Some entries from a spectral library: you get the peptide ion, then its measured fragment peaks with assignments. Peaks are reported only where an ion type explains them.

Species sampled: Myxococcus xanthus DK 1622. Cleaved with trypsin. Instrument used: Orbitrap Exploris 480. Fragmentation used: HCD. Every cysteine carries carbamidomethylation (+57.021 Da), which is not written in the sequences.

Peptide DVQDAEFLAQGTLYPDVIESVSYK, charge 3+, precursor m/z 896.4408
312.154:247 (int PDV)
343.162:252 (b3+)
397.207:122 (y3+)
458.188:188 (b4+)
529.224:126 (b5+)
568.795:311 (y10++)
583.306:160 (y5+)
658.270:234 (b6+)
712.349:176 (y6+)
825.428:179 (y7+)
918.418:188 (b8+)
924.503:142 (y8+)
925.502:155 (y8+ 13C)
1039.534:154 (y9+)
1136.582:1000 (y10+)
1299.635:177 (y11+)
Chance of being right: 0.99

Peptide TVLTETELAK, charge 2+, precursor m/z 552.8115
314.208:47 (b3+)
331.235:68 (y3+)
344.184:28 (int LTE)
443.747:47 (y8-H2O++)
452.752:32 (y8++)
460.277:35 (y4+)
461.191:29 (int TETE)
473.223:20 (int ETEL)
561.325:89 (y5+)
672.364:26 (y6-H2O+)
690.366:174 (y6+)
773.405:26 (y7-H2O+)
791.415:496 (y7+)
886.488:71 (y8-H2O+)
904.499:1000 (y8+)
1003.568:18 (y9+)
Chance of being right: 0.99

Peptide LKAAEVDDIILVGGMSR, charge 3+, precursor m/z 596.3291
303.656:43 (y6++)
393.191:47 (y3+)
421.718:46 (b8++)
450.214:169 (y4+)
507.234:1000 (y5+)
606.304:642 (y6+)
612.372:53 (b6+)
719.389:462 (y7+)
832.474:103 (y8+)
842.424:234 (b8+)
955.510:430 (b9+)
1068.595:322 (b10+)
Chance of being right: 0.99

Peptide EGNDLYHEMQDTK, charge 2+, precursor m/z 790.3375
283.104:134 (b3-H2O+)
301.114:60 (b3+)
363.188:119 (y3+)
398.131:288 (b4-H2O+)
416.141:147 (b4+)
491.246:89 (y4+)
501.233:84 (a5+)
511.216:78 (b5-H2O+)
526.224:57 (y8++)
529.224:70 (b5+)
582.770:80 (y9++)
622.286:184 (y5+)
640.286:51 (y10++)
697.310:79 (y11++)
725.817:112 (y12++)
751.328:249 (y6+)
781.332:1000 (precursor-H2O++)
811.343:51 (b7-H2O+)
829.349:118 (b7+)
888.387:558 (y7+)
940.377:80 (b8-H2O+)
958.390:128 (b8+)
1051.451:445 (y8+)
1089.432:84 (b9+)
1164.539:130 (y9+)
1217.483:71 (b10+)
1314.508:181 (b11-H2O+)
1332.516:356 (b11+)
1433.568:58 (b12+)
Chance of being right: 0.99